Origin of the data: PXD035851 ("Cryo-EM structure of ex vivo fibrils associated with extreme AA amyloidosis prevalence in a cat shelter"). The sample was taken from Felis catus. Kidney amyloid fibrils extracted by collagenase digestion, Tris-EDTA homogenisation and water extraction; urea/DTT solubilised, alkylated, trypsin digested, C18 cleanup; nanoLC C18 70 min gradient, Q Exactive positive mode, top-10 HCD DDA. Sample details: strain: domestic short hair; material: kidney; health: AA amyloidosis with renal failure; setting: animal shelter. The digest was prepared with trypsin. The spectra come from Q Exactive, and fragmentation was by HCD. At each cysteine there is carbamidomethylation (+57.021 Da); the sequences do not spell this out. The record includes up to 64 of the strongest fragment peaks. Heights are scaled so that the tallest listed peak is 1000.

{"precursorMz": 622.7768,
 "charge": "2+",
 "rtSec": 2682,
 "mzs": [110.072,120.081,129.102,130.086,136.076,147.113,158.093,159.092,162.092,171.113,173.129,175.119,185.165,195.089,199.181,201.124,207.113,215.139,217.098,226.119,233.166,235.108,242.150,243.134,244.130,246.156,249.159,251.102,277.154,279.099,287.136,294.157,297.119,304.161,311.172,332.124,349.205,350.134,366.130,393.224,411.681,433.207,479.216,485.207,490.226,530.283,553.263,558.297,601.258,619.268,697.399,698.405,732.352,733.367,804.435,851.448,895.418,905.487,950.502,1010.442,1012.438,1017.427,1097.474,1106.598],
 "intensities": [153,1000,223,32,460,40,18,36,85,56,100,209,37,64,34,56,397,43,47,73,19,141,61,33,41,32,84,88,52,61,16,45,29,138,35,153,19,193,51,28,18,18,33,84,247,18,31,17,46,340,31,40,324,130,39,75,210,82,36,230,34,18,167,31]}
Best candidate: FSDYLEGEER
Confidence: very strong
Alternative assignments: n/a
Modified residues: none | Calculated mass: 1243.5357 Da | Mass error: +2.7 ppm | Explained intensity: 71% | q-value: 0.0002 | Species: Felis catus
Peak assignments: 120.081 = imm F, 136.076 = imm Y, 207.113 = a2+, 619.268 = y5+, 732.352 = y6+, 490.226 = y4+, 1010.442 = y8+, 895.418 = y7+, 175.119 = y1+, 350.134 = b3+, 1097.474 = y9+, 332.124 = b3-H2O+, 235.108 = b2+, 304.161 = y2+, 251.102 = int(DY-CO), 249.159 = int(YL-CO), 279.099 = int(DY), 277.154 = int(YL), 366.130 = int(SDY), 217.098 = b2-H2O+, 601.258 = y5-H2O+, 215.139 = int(LE-CO), 479.216 = int(SDYL), 243.134 = int(LE), 433.207 = y3+, 158.093 = y1-NH3+, 287.136 = y2-NH3+